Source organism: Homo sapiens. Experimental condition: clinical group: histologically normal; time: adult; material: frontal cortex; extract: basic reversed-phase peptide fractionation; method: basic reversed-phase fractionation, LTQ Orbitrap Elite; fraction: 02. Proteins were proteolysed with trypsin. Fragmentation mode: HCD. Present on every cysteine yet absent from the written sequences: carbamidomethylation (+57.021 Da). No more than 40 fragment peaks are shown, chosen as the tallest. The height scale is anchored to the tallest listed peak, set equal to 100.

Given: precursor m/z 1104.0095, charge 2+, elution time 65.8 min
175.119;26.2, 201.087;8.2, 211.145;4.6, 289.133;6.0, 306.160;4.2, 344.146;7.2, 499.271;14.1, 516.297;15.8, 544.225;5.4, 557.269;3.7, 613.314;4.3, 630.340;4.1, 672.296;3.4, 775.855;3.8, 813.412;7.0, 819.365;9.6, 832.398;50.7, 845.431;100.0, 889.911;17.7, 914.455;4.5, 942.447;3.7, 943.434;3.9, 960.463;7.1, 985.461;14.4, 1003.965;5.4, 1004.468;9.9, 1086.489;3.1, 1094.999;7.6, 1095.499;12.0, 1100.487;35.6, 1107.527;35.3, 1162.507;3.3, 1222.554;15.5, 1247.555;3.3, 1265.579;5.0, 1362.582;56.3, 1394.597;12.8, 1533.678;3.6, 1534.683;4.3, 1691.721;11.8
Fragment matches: y1 = 175.119, y2 = 306.160, y4 = 516.297, y5 = 630.340, y8 = 845.431, y9 = 960.463, y10 = 1107.527, y11 = 1222.554, y13 = 1394.597, y14²⁺ = 775.855, y15²⁺ = 832.398, y16²⁺ = 889.911, y18²⁺ = 1003.965, b2 = 201.087, b5 = 544.225, b7 = 813.412, b9 = 985.461, b10 = 1100.487, b11 = 1247.555, b12 = 1362.582, b16 = 1691.721, y2-NH3 = 289.133, y4-NH3 = 499.271, y5-NH3 = 613.314, y9-H2O = 942.447, y9-NH3 = 943.434, y14-NH3 = 1533.678, precursor-H2O²⁺ = 1094.999, precursor-NH3²⁺ = 1095.499, int(PL) = 211.145, int(LDD) = 344.146, y18²⁺ isotope = 1004.468, y14-NH3 isotope = 1534.683
Match: AELDDLRGDDFN(deam)GSANPLMR, probability 0.99
Elemental formula: C91H143N27O35S; Cleavages seen: 13 of 19; From protein: Microtubule cross-linking factor 3 (MTCL3, Q5TF21); Residues: 617-636; Organism: Homo sapiens; Neutral mass: 2206.004 Da; Stretches of unproven order: A1-E2, L3-D4, G8-D9, G13-A15, P17-L18